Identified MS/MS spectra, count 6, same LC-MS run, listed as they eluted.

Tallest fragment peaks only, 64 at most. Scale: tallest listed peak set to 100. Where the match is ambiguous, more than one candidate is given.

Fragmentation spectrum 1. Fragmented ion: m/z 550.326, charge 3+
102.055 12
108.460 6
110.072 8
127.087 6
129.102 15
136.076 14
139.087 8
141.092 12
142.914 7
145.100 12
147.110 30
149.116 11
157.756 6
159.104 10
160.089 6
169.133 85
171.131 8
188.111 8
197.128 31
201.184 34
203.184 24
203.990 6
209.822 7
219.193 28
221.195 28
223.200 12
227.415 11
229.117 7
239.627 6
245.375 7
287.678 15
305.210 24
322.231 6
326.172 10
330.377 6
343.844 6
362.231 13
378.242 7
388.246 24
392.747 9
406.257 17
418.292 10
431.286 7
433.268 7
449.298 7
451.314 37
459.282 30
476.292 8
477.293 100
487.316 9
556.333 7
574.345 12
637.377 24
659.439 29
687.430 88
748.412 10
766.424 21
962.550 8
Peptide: [iTRAQ8plex]-TAPLPVEGEK[iTRAQ8plex]
Match probability: 99%
PTMs: an iTRAQ 8-plex tag on the N-terminus and an iTRAQ 8-plex tag on K10
Theoretical neutral mass: 1647.9657 Da
Explained intensity: 38%
Residues the ladder does not order: P5-V6, G8-E9
Peak identities:
102.055 12 immonium E
108.460 6 ?
110.072 8 ?
127.087 6 ?
129.102 15 ?
136.076 14 ?
139.087 8 ?
141.092 12 ?
142.914 7 ?
145.100 12 ?
147.110 30 ?
149.116 11 ?
157.756 6 ?
159.104 10 ?
160.089 6 ?
169.133 85 ?
171.131 8 ?
188.111 8 ?
197.128 31 ?
201.184 34 ?
203.184 24 ?
203.990 6 ?
209.822 7 ?
219.193 28 ?
221.195 28 ?
223.200 12 ?
227.415 11 ?
229.117 7 ?
239.627 6 ?
245.375 7 ?
287.678 15 ?
305.210 24 intact tag
322.231 6 ?
326.172 10 ?
330.377 6 ?
343.844 6 ?
362.231 13 ?
378.242 7 ?
388.246 24 ?
392.747 9 ?
406.257 17 b(1)
418.292 10 ?
431.286 7 ?
433.268 7 ?
449.298 7 a(2)
451.314 37 y(1)
459.282 30 b(2)-H2O
476.292 8 ?
477.293 100 b(2)
487.316 9 ?
556.333 7 b(3)-H2O
574.345 12 b(3)
637.377 24 y(3)
659.439 29 ?
687.430 88 b(4)
748.412 10 y(4)-H2O
766.424 21 y(4)
962.550 8 ?

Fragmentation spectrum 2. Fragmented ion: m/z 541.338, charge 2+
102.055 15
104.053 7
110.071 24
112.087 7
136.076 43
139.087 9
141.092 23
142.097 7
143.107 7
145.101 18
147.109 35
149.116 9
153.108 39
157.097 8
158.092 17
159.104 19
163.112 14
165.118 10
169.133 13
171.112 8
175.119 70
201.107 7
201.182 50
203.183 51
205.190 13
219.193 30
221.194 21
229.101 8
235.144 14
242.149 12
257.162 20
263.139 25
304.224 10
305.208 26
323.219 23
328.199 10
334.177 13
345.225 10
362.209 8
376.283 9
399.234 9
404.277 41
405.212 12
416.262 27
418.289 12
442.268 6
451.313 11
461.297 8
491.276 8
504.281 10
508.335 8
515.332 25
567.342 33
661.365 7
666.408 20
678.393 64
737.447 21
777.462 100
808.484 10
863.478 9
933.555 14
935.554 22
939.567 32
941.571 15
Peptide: [iTRAQ8plex]-VYVAAVR
Match probability: 99%
PTMs: an iTRAQ 8-plex tag on the N-terminus
Theoretical neutral mass: 1080.6598 Da
Explained intensity: 37%
Residues the ladder does not order: none
Peak identities:
102.055 15 ?
104.053 7 ?
110.071 24 ?
112.087 7 immonium R-NH3
136.076 43 immonium Y
139.087 9 ?
141.092 23 ?
142.097 7 ?
143.107 7 ?
145.101 18 ?
147.109 35 ?
149.116 9 ?
153.108 39 ?
157.097 8 ?
158.092 17 y(1)-NH3
159.104 19 ?
163.112 14 ?
165.118 10 ?
169.133 13 ?
171.112 8 ?
175.119 70 y(1)
201.107 7 ?
201.182 50 ?
203.183 51 ?
205.190 13 ?
219.193 30 ?
221.194 21 ?
229.101 8 ?
235.144 14 ?
242.149 12 VAA internal
257.162 20 y(2)-NH3
263.139 25 ?
304.224 10 ?
305.208 26 ?
323.219 23 ?
328.199 10 y(3)-NH3
334.177 13 YVA internal
345.225 10 y(3)
362.209 8 ?
376.283 9 a(1)
399.234 9 y(4)-NH3
404.277 41 b(1)
405.212 12 YVAA internal
416.262 27 y(4)
418.289 12 ?
442.268 6 ?
451.313 11 ?
461.297 8 ?
491.276 8 ?
504.281 10 ?
508.335 8 ?
515.332 25 y(5)
567.342 33 b(2)
661.365 7 y(6)-NH3
666.408 20 b(3)
678.393 64 y(6)
737.447 21 b(4)
777.462 100 ?
808.484 10 b(5)
863.478 9 ?
933.555 14 ?
935.554 22 ?
939.567 32 ?
941.571 15 ?

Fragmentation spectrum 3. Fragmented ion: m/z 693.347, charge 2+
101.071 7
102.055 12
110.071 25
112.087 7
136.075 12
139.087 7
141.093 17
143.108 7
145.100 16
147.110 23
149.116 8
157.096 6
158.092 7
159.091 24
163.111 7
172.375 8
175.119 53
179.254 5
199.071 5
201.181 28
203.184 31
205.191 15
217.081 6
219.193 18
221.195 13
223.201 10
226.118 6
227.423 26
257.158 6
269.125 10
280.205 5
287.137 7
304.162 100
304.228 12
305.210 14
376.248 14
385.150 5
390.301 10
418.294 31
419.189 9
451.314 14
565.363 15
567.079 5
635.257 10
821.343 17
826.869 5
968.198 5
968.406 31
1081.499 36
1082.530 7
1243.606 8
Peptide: [iTRAQ8plex]-LFWSEDER
Match probability: 99%
PTMs: an iTRAQ 8-plex tag on the N-terminus
Theoretical neutral mass: 1384.6930 Da
Explained intensity: 46%
Residues the ladder does not order: S4-E5
Peak identities:
101.071 7 ?
102.055 12 immonium E
110.071 25 ?
112.087 7 immonium R-NH3
136.075 12 ?
139.087 7 ?
141.093 17 ?
143.108 7 ?
145.100 16 ?
147.110 23 ?
149.116 8 ?
157.096 6 ?
158.092 7 y(1)-NH3
159.091 24 immonium W
163.111 7 ?
172.375 8 ?
175.119 53 y(1)
179.254 5 ?
199.071 5 SE-H2O internal
201.181 28 ?
203.184 31 ?
205.191 15 ?
217.081 6 SE internal
219.193 18 ?
221.195 13 ?
223.201 10 ?
226.118 6 ?
227.423 26 ?
257.158 6 ?
269.125 10 ?
280.205 5 ?
287.137 7 y(2)-NH3
304.162 100 y(2)
304.228 12 ?
305.210 14 intact tag
376.248 14 ?
385.150 5 ?
390.301 10 a(1)
418.294 31 b(1)
419.189 9 y(3)
451.314 14 ?
565.363 15 b(2)
567.079 5 ?
635.257 10 y(5)
821.343 17 y(6)
826.869 5 ?
968.198 5 ?
968.406 31 y(7)
1081.499 36 ?
1082.530 7 b(6)
1243.606 8 ?

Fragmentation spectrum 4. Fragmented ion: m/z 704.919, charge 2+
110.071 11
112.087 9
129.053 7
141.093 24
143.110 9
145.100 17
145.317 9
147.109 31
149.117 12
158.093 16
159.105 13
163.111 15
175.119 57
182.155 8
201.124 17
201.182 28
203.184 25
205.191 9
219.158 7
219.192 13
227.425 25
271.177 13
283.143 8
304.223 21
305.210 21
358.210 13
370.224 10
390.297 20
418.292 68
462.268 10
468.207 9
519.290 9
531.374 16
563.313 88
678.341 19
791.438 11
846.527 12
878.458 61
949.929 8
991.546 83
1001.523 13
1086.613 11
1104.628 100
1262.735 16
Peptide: [iTRAQ8plex]-IISIDTSSLR
Match probability: 99%
PTMs: an iTRAQ 8-plex tag on the N-terminus
Theoretical neutral mass: 1407.8240 Da
Explained intensity: 53%
Residues the ladder does not order: S7-L9
Peak identities:
110.071 11 ?
112.087 9 immonium R-NH3
129.053 7 ?
141.093 24 ?
143.110 9 ?
145.100 17 ?
145.317 9 ?
147.109 31 ?
149.117 12 ?
158.093 16 y(1)-NH3
159.105 13 ?
163.111 15 ?
175.119 57 y(1)
182.155 8 ?
201.124 17 IS internal
201.182 28 ?
203.184 25 ?
205.191 9 ?
219.158 7 ?
219.192 13 ?
227.425 25 ?
271.177 13 y(2)-NH3
283.143 8 ?
304.223 21 ?
305.210 21 intact tag
358.210 13 y(3)-NH3
370.224 10 ?
390.297 20 a(1)
418.292 68 b(1)
462.268 10 y(4)
468.207 9 ?
519.290 9 ?
531.374 16 b(2)
563.313 88 y(5)
678.341 19 y(6)
791.438 11 y(7)
846.527 12 b(5)
878.458 61 y(8)
949.929 8 ?
991.546 83 y(9)
1001.523 13 ?
1086.613 11 ?
1104.628 100 ?
1262.735 16 ?

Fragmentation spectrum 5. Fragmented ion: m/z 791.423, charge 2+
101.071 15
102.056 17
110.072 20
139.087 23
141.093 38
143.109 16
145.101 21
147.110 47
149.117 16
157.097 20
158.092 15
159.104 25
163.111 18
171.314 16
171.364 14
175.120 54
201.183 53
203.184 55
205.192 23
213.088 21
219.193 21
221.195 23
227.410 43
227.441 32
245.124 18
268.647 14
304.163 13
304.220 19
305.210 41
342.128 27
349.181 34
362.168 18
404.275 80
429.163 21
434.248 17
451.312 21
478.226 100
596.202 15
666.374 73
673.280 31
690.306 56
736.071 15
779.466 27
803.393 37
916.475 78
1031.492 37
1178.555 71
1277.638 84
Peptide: [iTRAQ8plex]-VFDILPDESSR
Match probability: 99%
PTMs: an iTRAQ 8-plex tag on the N-terminus
Theoretical neutral mass: 1580.8353 Da
Explained intensity: 53%
Residues the ladder does not order: P6-D7
Peak identities:
101.071 15 ?
102.056 17 immonium E
110.072 20 ?
139.087 23 ?
141.093 38 ?
143.109 16 ?
145.101 21 ?
147.110 47 ?
149.117 16 ?
157.097 20 ?
158.092 15 y(1)-NH3
159.104 25 ?
163.111 18 ?
171.314 16 ?
171.364 14 ?
175.120 54 y(1)
201.183 53 ?
203.184 55 ?
205.192 23 ?
213.088 21 PD internal
219.193 21 ?
221.195 23 ?
227.410 43 ?
227.441 32 ?
245.124 18 y(2)-NH3
268.647 14 ?
304.163 13 ?
304.220 19 ?
305.210 41 intact tag
342.128 27 PDE internal
349.181 34 y(3)
362.168 18 ?
404.275 80 b(1)
429.163 21 PDES internal
434.248 17 ?
451.312 21 ?
478.226 100 y(4)
596.202 15 ?
666.374 73 b(3)
673.280 31 y(6)-NH3
690.306 56 y(6)
736.071 15 ?
779.466 27 b(4)
803.393 37 y(7)
916.475 78 y(8)
1031.492 37 y(9)
1178.555 71 y(10)
1277.638 84 ?

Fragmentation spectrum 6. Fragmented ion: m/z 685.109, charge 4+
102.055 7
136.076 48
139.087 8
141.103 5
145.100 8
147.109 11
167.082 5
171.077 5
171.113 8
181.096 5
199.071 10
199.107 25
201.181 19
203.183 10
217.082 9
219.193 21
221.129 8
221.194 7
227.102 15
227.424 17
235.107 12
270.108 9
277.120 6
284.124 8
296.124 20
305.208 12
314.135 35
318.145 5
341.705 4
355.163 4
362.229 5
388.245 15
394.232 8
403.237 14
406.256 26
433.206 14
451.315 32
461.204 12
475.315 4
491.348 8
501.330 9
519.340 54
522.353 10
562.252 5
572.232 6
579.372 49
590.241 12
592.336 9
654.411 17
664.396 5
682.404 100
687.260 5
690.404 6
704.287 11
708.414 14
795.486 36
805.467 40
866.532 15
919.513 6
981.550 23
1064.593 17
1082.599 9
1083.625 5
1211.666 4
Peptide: [iTRAQ8plex]-TLYLADTFPTDFENPEGAK[iTRAQ8plex]
Match probability: 99%
PTMs: an iTRAQ 8-plex tag on the N-terminus and an iTRAQ 8-plex tag on K19
Theoretical neutral mass: 2736.4108 Da
Explained intensity: 72%
Residues the ladder does not order: A5-D6, F8-E13
Peak identities:
102.055 7 immonium E
136.076 48 immonium Y
139.087 8 ?
141.103 5 ?
145.100 8 ?
147.109 11 ?
167.082 5 ?
171.077 5 ?
171.113 8 PT-CO internal
181.096 5 PT-H2O internal
199.071 10 DT-H2O internal
199.107 25 PT internal
201.181 19 ?
203.183 10 ?
217.082 9 DT internal
219.193 21 ?
221.129 8 ?
221.194 7 ?
227.102 15 PE internal
227.424 17 ?
235.107 12 ?
270.108 9 ?
277.120 6 ?
284.124 8 PEG internal
296.124 20 PTD-H2O internal
305.208 12 ?
314.135 35 PTD internal
318.145 5 ?
341.705 4 ?
355.163 4 ?
362.229 5 ?
388.245 15 ?
394.232 8 y(5)-H2O^2
403.237 14 y(5)^2
406.256 26 b(1)
433.206 14 ?
451.315 32 y(1)
461.204 12 ?
475.315 4 ?
491.348 8 a(2)
501.330 9 b(2)-H2O
519.340 54 b(2)
522.353 10 y(2)
562.252 5 ?
572.232 6 ?
579.372 49 y(3)
590.241 12 PTDFE internal
592.336 9 ?
654.411 17 a(3)
664.396 5 b(3)-H2O
682.404 100 b(3)
687.260 5 ?
690.404 6 y(4)-H2O
704.287 11 PTDFEN internal
708.414 14 y(4)
795.486 36 b(4)
805.467 40 y(5)
866.532 15 ?
919.513 6 y(6)
981.550 23 b(6)
1064.593 17 b(7)-H2O
1082.599 9 b(7)
1083.625 5 ?
1211.666 4 ?

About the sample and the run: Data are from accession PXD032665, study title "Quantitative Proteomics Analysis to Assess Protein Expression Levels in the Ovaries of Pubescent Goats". The sample derives from Capra hircus. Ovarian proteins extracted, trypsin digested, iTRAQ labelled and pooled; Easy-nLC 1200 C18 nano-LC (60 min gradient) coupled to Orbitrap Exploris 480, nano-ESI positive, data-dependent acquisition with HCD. Experimental condition: strain: Anhui white goat; material: ovary; itraq mix: prepubertal and pubertal ovaries. Proteins were subjected to digestion with trypsin.